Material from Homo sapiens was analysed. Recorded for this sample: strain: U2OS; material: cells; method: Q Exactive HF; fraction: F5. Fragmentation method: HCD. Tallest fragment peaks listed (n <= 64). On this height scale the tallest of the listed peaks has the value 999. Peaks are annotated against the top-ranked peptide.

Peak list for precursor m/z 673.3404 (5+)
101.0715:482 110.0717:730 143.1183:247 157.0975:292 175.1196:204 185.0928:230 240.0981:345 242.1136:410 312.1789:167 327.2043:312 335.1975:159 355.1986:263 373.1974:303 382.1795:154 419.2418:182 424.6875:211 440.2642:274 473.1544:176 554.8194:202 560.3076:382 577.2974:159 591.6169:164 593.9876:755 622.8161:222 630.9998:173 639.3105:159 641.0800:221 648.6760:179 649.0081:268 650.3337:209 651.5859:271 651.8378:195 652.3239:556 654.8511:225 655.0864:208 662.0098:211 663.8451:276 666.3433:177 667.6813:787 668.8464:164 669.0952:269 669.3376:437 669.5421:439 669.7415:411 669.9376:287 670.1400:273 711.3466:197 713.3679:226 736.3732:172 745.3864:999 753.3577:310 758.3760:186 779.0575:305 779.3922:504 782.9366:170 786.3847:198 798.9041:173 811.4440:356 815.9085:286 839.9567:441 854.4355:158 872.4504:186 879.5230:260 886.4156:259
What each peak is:
mz,ion
175.1196,y1
312.1789,y2
577.2974,y4
745.3864,y6
373.1974,y6 2+
815.9085,y13 2+
872.4504,y14 2+
648.6760,y16 3+
669.7415,precursor-H2O 5+
669.9376,precursor-NH3 5+
101.0715,imm. Q
110.0717,imm. H
649.0081,y16 3+ M+1
670.1400,precursor-NH3 5+ M+1
Candidate: [Acetyl]-LGGGEGGSHGVIQDLSILHQHVQQQPAQHHR
Confidence in the match: tentative, 60%
Competing matches: none in contention
Neutral mass: 3361.666 Da